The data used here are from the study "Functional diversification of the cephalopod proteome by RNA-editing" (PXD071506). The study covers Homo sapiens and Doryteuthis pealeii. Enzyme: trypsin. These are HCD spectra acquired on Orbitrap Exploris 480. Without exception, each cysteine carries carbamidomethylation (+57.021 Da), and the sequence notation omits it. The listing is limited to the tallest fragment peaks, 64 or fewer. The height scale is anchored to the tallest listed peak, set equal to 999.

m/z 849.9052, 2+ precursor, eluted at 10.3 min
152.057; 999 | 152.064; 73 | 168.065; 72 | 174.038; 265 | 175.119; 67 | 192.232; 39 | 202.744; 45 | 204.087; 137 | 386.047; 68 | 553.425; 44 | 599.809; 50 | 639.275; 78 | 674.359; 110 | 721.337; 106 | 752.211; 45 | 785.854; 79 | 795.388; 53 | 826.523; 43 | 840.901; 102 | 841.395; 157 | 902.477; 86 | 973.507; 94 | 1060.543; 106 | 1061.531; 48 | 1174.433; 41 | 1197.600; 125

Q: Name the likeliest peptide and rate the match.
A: KEEDHSALDNQKER
Estimated probability: 99%
Alternative assignments: none found

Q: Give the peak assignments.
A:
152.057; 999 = ? | 152.064; 73 = ? | 168.065; 72 = ? | 174.038; 265 = ? | 175.119; 67 = y1 | 192.232; 39 = ? | 202.744; 45 = ? | 204.087; 137 = ? | 386.047; 68 = ? | 553.425; 44 = ? | 599.809; 50 = ? | 639.275; 78 = b5 | 674.359; 110 = y5 | 721.337; 106 = y12^2 | 752.211; 45 = ? | 785.854; 79 = y13^2 | 795.388; 53 = ? | 826.523; 43 = ? | 840.901; 102 = prec-H2O^2 | 841.395; 157 = prec-NH3^2 | 902.477; 86 = y7 | 973.507; 94 = y8 | 1060.543; 106 = y9 | 1061.531; 48 = ? | 1174.433; 41 = ? | 1197.600; 125 = y10

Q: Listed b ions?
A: b5.

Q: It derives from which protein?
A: Myosin heavy chain V (MyoV, Q9U487, Doryteuthis pealeii), residues 1039 to 1052.

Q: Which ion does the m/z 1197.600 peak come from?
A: Ion: y10. m/z: 1197.600. Corresponds to the last 10 residues (HSALDNQKER), charge 1+.